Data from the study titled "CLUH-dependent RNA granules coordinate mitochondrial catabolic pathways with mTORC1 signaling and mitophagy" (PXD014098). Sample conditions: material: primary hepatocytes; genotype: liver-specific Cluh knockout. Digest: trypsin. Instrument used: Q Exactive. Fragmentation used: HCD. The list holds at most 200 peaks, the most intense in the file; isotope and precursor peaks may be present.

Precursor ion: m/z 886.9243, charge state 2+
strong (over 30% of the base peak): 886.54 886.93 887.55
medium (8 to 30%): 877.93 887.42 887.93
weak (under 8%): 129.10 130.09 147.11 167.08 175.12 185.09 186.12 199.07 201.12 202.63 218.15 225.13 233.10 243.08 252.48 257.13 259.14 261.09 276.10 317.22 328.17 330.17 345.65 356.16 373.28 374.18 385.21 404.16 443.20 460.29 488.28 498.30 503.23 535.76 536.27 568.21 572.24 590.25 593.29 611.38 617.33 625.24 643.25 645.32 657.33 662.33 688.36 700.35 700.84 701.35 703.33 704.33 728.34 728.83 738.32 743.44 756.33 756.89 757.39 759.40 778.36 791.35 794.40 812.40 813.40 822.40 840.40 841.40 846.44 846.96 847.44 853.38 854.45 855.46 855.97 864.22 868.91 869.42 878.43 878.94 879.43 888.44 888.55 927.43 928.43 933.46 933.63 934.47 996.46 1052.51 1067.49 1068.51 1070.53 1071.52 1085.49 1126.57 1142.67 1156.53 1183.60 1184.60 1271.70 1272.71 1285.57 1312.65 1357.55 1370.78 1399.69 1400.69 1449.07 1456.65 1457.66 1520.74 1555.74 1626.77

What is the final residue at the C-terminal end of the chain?
It is lysine (K).

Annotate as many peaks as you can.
[(886.93, "parent 2+"), (887.42, "parent 2+ isotope"), (877.93, "parent-H2O 2+"), (1070.53, "y11"), (933.46, "y10"), (878.43, "parent-H2O 2+ isotope"), (1071.52, "y11 isotope"), (261.09, "b2"), (700.35, "y14 2+"), (218.15, "y2"), (147.11, "y1"), (756.89, "y15 2+"), (1183.60, "y12"), (129.10, "y1-H2O"), (846.44, "y9"), (590.25, "b5"), (840.40, "b7"), (488.28, "y5"), (1399.69, "y14"), (130.09, "y1-NH3"), (233.10, "a2"), (688.36, "y7"), (934.47, "y10 isotope"), (572.24, "b5-H2O"), (1456.65, "b14"), (1156.53, "b11"), (535.76, "y11 2+"), (728.83, "b14 2+"), (374.18, "b3"), (812.40, "a7"), (778.36, "b15 2+"), (1626.77, "b16"), (757.39, "y15 2+ isotope"), (617.33, "y6"), (700.84, "y14 2+ isotope"), (996.46, "b9-H2O"), (330.17, "int ISE"), (443.20, "b4-H2O"), (927.43, "b8"), (1400.69, "y14 isotope"), (1184.60, "y12 isotope"), (847.44, "y9 isotope"), (1457.66, "b14 isotope"), (1052.51, "y11-H2O"), (841.40, "b7 isotope"), (928.43, "b8 isotope"), (1312.65, "y13"), (243.08, "b2-H2O"), (317.22, "y3"), (822.40, "y16 2+"), (703.33, "b6"), (701.35, "y14 2+ 2nd isotope"), (1285.57, "b12"), (1085.49, "b10"), (1067.49, "b10-H2O"), (759.40, "y8"), (356.16, "b3-H2O"), (704.33, "b6 isotope"), (813.40, "a7 isotope"), (201.12, "y2-NH3")]

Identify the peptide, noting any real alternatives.
EMISELHSSAAEGNVAK
Est. probability: 90%

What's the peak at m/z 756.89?
The identity of the m/z 756.89 peak is y15 2+: the last 15 residues (ISELHSSAAEGNVAK), charge 2+.